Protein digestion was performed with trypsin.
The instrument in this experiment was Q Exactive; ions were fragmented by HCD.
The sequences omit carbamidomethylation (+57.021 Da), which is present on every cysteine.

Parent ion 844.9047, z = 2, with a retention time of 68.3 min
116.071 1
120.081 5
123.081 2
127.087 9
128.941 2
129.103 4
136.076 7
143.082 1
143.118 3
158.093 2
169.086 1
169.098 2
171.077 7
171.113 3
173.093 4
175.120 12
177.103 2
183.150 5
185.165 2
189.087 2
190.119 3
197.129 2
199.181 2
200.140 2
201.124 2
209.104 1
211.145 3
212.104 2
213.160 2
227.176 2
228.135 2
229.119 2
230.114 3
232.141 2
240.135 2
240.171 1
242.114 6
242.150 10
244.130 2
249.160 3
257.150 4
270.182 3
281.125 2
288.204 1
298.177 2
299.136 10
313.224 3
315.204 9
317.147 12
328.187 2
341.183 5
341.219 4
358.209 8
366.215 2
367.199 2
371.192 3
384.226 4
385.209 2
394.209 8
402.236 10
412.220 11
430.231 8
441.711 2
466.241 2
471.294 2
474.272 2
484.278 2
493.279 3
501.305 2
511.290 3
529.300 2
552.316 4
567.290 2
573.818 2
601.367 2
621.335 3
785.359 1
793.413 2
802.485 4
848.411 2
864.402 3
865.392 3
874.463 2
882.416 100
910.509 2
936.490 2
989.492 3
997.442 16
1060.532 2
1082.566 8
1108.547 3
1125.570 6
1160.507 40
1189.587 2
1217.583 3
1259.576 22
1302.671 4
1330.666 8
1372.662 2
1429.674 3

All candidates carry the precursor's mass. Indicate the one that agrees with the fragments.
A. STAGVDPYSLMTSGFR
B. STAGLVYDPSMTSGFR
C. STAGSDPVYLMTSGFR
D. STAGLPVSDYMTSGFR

B = STAGLVYDPSMTSGFR. b and y ions with a match: 7 for A, 15 for B, 7 for C and 9 for D.

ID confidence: secure
Assigned peaks: y1 = 175.120, y4 = 466.241, y5 = 567.290, y7 = 785.359, y8 = 882.416, y8++ = 441.711, y9 = 997.442, y10 = 1160.507, y11 = 1259.576, y12 = 1372.662, y13 = 1429.674, b2 = 189.087, b4 = 317.147, b5 = 430.231, b6 = 529.300, y1-NH3 = 158.093, y8-H2O = 864.402, y8-NH3 = 865.392, b2-H2O = 171.077, b3-H2O = 242.114, b4-H2O = 299.136, b5-H2O = 412.220, b6-H2O = 511.290, a5 = 402.236, a6 = 501.305, int GL-CO = 143.118, int GL = 171.113, int TA = 173.093, int LV-CO = 185.165, int TAG-H2O = 212.104, int LV = 213.160, int TAG = 230.114, int AGL = 242.150, int GLV = 270.182, int AGLV = 341.219, imm F = 120.081, imm Y = 136.076